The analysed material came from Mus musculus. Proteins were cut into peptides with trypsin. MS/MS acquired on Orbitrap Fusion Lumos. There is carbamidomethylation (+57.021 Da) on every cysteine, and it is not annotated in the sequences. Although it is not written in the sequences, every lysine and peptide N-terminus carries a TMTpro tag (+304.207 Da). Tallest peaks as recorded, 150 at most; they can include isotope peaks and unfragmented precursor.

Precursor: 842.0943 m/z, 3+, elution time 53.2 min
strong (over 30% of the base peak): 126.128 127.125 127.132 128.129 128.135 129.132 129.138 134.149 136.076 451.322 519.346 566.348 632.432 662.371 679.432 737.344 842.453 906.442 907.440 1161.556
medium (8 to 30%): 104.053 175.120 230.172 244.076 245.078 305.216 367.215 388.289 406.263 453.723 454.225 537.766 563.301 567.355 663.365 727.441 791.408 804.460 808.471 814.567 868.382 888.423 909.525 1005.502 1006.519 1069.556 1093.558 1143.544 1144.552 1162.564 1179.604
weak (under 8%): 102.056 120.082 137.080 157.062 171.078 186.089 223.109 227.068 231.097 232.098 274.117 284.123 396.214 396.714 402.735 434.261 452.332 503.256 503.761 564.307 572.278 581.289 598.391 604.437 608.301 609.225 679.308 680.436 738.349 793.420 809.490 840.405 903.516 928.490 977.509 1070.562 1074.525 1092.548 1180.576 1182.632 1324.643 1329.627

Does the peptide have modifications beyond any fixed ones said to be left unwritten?
No.

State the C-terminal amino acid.
Lysine, K.

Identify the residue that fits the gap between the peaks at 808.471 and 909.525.
Gap: 101.054 | Match: threonine (T) | Residue mass: 101.048

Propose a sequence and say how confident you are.
- EEVEDVSSYLCTELDK, 99%

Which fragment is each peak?
451.322: y1, 566.348: y2, 679.432: y3, 808.471: y4, 909.525: y5, 1069.556: y6, 1182.632: y7, 434.261: b1, 563.301: b2, 662.371: b3, 791.408: b4, 906.442: b5, 1005.502: b6, 1092.548: b7, 888.423: b5-H2O, 1074.525: b7-H2O, 1161.556: b8-H2O, 406.263: a1, 977.509: a6, 227.068: ED-H2O internal, 231.097: TE internal, 245.078: ED internal, 102.056: imm E, 136.076: imm Y, 305.216: whole tag, 126.128: reporter ion, 127.125: reporter ion, 127.132: reporter ion, 128.129: reporter ion, 128.135: reporter ion, 129.132: reporter ion, 129.138: reporter ion, 134.149: reporter ion, 137.080: imm Y isotope, 564.307: b2 isotope, 567.355: y2 isotope, 680.436: y3 isotope, 907.440: b5 isotope, 1070.562: y6 isotope, 1093.558: b7 isotope, 1162.564: b8-H2O isotope
Probable co-eluting peptide: DMGEMVTQGQTDAQYMFLR (3+, m/z 842.40): 175.120: y1, 608.301: b3, 737.344: b4, 1144.552: y9, 1329.627: y11